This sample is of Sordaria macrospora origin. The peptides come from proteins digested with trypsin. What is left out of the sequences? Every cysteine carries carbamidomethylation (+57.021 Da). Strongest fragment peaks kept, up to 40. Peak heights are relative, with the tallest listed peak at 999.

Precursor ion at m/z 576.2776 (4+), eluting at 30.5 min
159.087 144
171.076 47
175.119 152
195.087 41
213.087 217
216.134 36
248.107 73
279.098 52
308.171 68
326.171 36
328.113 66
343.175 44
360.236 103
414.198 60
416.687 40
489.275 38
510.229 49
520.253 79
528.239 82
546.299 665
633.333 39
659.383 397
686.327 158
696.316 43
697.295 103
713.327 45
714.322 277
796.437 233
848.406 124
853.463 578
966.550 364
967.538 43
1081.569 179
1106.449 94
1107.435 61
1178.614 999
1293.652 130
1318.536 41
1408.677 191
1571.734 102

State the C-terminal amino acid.
R, that is, arginine.

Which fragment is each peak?
175.119 -> y1; 360.236 -> y3; 489.275 -> y4; 546.299 -> y5; 659.383 -> y6; 796.437 -> y7; 853.463 -> y8; 966.550 -> y9; 1081.569 -> y10; 1178.614 -> y11; 1293.652 -> y12; 1408.677 -> y13; 1571.734 -> y14; 414.198 -> b4-17; 528.239 -> b5-17; 713.327 -> b6-18; 714.322 -> b6-17; 1106.449 -> b9-18; 1107.435 -> b9-17; 1318.536 -> b11-18; 195.087 -> int GH; 213.087 -> int DP; 216.134 -> int SK; 279.098 -> int YD; 308.171 -> int IGH; 326.171 -> int PDI; 328.113 -> int DDP; 520.253 -> int PDIGH; 633.333 -> int PDIGHI

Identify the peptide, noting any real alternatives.
- QSSKNWYDDPDIGHIGEGKR, almost certain